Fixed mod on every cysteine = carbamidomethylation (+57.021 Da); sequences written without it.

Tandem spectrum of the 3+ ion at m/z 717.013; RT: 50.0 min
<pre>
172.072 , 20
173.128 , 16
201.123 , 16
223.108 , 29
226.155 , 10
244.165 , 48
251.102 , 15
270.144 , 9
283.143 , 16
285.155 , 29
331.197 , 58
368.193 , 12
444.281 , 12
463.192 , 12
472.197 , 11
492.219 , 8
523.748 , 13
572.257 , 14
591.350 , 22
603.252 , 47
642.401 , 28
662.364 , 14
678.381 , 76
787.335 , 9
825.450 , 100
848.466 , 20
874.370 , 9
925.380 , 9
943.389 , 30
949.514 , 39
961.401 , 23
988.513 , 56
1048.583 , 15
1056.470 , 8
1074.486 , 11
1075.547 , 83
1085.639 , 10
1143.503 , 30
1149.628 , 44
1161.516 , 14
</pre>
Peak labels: y2 (244.165), y3 (331.197), y4 (444.281), y5 (591.350), y6 (678.381), y7 (825.450), y8 (988.513), y9 (1075.547), b2 (251.102), b5 (603.252), b7 (787.335), b8 (874.370), b9 (961.401), b10 (1074.486), b11 (1161.516), y2-H2O (226.155), b9-H2O (943.389), b9-H2O²⁺ (472.197), b10-H2O (1056.470), b11-H2O (1143.503), b11-H2O²⁺ (572.257), a2 (223.108), int(SL-CO) (173.128), int(SL) (201.123)
Hits:
* YSSHQPSSSLSYFSFLSPK | 0.99
Modified residues: none; Calculated mass: 2148.0164 Da; Share of listed intensity explained: 71%; Residues whose order the peaks leave open: Y1-S2, S3-Q5, P6-S7, P18-K19
Probably mixed in: NGITVTSVLQM(ox)VR (2+, m/z 717.39): b2 (172.072), b3 (285.155), y5 (662.364), y7 (848.466), y8 (949.514), y9 (1048.583), y10 (1149.628)

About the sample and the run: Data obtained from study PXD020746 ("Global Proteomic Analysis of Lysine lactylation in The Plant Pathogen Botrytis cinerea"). Conditions of this sample: organism: Botrytis cinerea; strain: B05.10; material: mycelium; genotype: wild type; medium: YEPD; extract: anti-lactyllysine enriched tryptic peptides. Protein digestion was performed with trypsin. Setup: Q Exactive HF, HCD.